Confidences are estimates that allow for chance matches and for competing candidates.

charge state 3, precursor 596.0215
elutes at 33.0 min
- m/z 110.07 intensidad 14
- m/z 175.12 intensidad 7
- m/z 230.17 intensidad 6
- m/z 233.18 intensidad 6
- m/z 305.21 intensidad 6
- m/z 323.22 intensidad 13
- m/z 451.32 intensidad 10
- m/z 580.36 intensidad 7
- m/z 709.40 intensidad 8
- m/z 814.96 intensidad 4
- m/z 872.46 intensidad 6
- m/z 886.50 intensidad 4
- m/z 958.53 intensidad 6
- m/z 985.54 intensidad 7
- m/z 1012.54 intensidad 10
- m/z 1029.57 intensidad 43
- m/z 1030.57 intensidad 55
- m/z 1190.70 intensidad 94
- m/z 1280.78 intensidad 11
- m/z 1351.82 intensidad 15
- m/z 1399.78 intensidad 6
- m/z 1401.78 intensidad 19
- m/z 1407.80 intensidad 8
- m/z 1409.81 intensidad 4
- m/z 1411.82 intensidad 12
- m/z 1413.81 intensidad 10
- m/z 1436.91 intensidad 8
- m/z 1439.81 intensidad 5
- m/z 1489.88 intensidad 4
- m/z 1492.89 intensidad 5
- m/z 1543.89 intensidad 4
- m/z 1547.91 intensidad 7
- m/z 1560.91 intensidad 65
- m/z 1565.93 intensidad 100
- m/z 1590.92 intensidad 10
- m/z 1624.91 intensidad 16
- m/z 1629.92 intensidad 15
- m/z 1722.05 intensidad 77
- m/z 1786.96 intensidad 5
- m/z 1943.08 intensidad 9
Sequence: (+304.21)-K(+304.21)ITQSNAIM(+15.99)R 90%
Elemental formula: C64[13C]14H138N18[15N]4O22S
Error: -0.1 ppm
Explained intensity: 7%
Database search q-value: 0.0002
Measured neutral mass: 1785.043 Da
Order not shown by the fragments: K1-N6, I8-M9
Labelled peaks:
- m/z 110.07 intensidad 14 none
- m/z 175.12 intensidad 7 y1
- m/z 230.17 intensidad 6 none
- m/z 233.18 intensidad 6 none
- m/z 305.21 intensidad 6 tag ion
- m/z 323.22 intensidad 13 none
- m/z 451.32 intensidad 10 none
- m/z 580.36 intensidad 7 none
- m/z 709.40 intensidad 8 none
- m/z 814.96 intensidad 4 none
- m/z 872.46 intensidad 6 y8-CH4SO
- m/z 886.50 intensidad 4 none
- m/z 958.53 intensidad 6 none
- m/z 985.54 intensidad 7 y9-CH4SO
- m/z 1012.54 intensidad 10 none
- m/z 1029.57 intensidad 43 none
- m/z 1030.57 intensidad 55 none
- m/z 1190.70 intensidad 94 none
- m/z 1280.78 intensidad 11 b6
- m/z 1351.82 intensidad 15 b7
- m/z 1399.78 intensidad 6 none
- m/z 1401.78 intensidad 19 none
- m/z 1407.80 intensidad 8 none
- m/z 1409.81 intensidad 4 none
- m/z 1411.82 intensidad 12 none
- m/z 1413.81 intensidad 10 none
- m/z 1436.91 intensidad 8 none
- m/z 1439.81 intensidad 5 none
- m/z 1489.88 intensidad 4 none
- m/z 1492.89 intensidad 5 none
- m/z 1543.89 intensidad 4 none
- m/z 1547.91 intensidad 7 none
- m/z 1560.91 intensidad 65 none
- m/z 1565.93 intensidad 100 none
- m/z 1590.92 intensidad 10 none
- m/z 1624.91 intensidad 16 none
- m/z 1629.92 intensidad 15 none
- m/z 1722.05 intensidad 77 none
- m/z 1786.96 intensidad 5 none
- m/z 1943.08 intensidad 9 none

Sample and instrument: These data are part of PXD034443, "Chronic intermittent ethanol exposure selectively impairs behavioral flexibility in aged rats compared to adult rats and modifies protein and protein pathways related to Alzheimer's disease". The material is from Rattus norvegicus. Sample details: material: hippocampus; time: young adult (8 weeks old at start); tmt mix: ethanol gavage and water gavage rats; fraction: 16. Proteolysis was carried out with trypsin. Instrument = Q Exactive HF.